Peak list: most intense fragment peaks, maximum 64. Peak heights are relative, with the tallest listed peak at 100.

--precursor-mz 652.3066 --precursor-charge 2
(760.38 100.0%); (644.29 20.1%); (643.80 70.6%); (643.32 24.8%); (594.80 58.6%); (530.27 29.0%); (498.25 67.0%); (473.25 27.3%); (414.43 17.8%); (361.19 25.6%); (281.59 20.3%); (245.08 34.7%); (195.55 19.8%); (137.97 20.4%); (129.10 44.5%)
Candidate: DENGKYVHEGR
Reliability: firm
Modifications: none | Intensity explained: 71% | Backbone bonds with an ion: 6 of 10 | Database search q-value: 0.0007 | Stretches of unproven order: G4-K5, Y6-V7, E9-R11
Peak labels:
b_2 245.08
y_3 361.19
y_8 2+ 473.25
y_4 498.25
y_9 2+ 530.27
y_10 2+ 594.80
precursor-NH3 2+ 643.80
y_6 760.38

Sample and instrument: Sample details: material: cells; genotype: wild type; treatment: electron donor: methanol; dose: 20 mM; medium: sulfate basal medium with cobalt and vitamin B12; time: mid-exponential phase. Protease used: trypsin. Acquired on Orbitrap Exploris 480 with HCD.